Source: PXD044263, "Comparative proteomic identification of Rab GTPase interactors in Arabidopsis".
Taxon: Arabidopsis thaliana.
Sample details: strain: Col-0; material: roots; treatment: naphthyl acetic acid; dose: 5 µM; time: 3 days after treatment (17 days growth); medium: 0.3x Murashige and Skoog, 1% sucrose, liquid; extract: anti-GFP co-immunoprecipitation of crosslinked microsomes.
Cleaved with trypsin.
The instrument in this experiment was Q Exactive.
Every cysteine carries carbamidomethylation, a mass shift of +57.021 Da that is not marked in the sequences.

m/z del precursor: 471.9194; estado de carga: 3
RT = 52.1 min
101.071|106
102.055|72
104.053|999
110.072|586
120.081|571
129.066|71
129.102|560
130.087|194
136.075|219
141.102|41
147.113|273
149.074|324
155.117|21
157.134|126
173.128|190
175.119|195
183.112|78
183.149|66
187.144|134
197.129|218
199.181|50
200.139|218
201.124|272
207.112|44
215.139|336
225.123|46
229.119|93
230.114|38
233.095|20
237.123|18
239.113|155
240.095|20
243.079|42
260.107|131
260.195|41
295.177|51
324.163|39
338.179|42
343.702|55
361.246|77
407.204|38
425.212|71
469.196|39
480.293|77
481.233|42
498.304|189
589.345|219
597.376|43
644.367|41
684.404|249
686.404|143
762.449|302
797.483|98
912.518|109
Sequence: MQEIDLSVHTIK
Probability correct: 99%
PTMs: none | Elemental formula: C61H104N16O20S | Precursor error: +2.1 ppm | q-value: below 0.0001 | Precursor neutral mass: 1412.736 Da | Order not shown by the fragments: M1-Q2, E3-I4
Fragment annotation:
101.071|106 <imm Q>
102.055|72 <imm E>
104.053|999 <imm M>
110.072|586 <imm H>
120.081|571 <?>
129.066|71 <?>
129.102|560 <y1-H2O>
130.087|194 <y1-NH3>
136.075|219 <?>
141.102|41 <?>
147.113|273 <y1>
149.074|324 <?>
155.117|21 <?>
157.134|126 <?>
173.128|190 <?>
175.119|195 <?>
183.112|78 <?>
183.149|66 <?>
187.144|134 <?>
197.129|218 <?>
199.181|50 <?>
200.139|218 <?>
201.124|272 <?>
207.112|44 <?>
215.139|336 <?>
225.123|46 <?>
229.119|93 <?>
230.114|38 <?>
233.095|20 <?>
237.123|18 <?>
239.113|155 <?>
240.095|20 <?>
243.079|42 <b2-NH3>
260.107|131 <b2>
260.195|41 <y2>
295.177|51 <?>
324.163|39 <?>
338.179|42 <?>
343.702|55 <?>
361.246|77 <y3>
407.204|38 <?>
425.212|71 <int. SVHT>
469.196|39 <?>
480.293|77 <y4-H2O>
481.233|42 <?>
498.304|189 <y4>
589.345|219 <?>
597.376|43 <y5>
644.367|41 <?>
684.404|249 <y6>
686.404|143 <?>
762.449|302 <?>
797.483|98 <y7>
912.518|109 <y8>